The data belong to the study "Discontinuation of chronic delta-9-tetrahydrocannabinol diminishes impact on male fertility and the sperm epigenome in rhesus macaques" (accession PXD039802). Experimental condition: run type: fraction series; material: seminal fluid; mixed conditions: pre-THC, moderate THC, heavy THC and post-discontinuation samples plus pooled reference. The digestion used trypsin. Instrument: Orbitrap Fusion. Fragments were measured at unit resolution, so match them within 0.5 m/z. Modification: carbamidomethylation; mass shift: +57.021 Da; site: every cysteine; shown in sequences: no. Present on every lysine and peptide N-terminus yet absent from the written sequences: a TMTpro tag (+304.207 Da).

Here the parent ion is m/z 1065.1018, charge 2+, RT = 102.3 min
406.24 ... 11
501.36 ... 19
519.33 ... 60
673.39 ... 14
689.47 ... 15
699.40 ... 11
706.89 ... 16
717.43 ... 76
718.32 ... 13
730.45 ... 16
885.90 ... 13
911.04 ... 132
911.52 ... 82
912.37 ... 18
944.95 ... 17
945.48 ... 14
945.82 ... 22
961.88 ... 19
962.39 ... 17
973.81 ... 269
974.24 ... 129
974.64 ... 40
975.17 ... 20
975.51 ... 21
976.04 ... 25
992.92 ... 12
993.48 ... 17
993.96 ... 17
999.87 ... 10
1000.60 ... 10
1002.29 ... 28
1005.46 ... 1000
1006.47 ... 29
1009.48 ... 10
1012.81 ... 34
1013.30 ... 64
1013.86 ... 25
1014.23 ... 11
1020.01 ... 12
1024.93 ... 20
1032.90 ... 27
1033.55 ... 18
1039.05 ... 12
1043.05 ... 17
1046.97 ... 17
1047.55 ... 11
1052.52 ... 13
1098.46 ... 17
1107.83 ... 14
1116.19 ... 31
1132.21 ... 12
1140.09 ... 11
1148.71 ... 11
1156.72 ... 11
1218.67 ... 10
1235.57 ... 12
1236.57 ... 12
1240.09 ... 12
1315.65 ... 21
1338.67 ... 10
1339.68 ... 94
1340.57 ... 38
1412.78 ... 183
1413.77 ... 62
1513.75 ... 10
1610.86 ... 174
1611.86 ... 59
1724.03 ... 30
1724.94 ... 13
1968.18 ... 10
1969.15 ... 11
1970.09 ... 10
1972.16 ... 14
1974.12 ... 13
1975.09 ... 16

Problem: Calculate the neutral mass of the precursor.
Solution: The calculation (m/z − 1.00728) × 2 returns 2128.189 Da.

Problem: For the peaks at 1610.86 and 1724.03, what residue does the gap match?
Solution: Taking the difference yields 113.17, in agreement with leucine or isoleucine (L/I), residue mass 113.08.

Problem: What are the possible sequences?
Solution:
1) TLPTPPPEVYPTMLLR, 99%

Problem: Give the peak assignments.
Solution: b2 at 519.33, b4 at 717.43, b4 iso1 at 718.32, y6 at 730.45, b6 at 911.52, b6 iso1 at 912.37, y11 at 1315.65, y12 at 1412.78, y12 iso1 at 1413.77, y14 at 1610.86, y14 iso1 at 1611.86, y15 at 1724.03, y15 iso1 at 1724.94

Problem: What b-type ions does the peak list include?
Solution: b2, b4 and b6.

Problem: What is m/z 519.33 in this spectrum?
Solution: mz=519.33; ion=b2; description=the first 2 residues (TL), charge 1+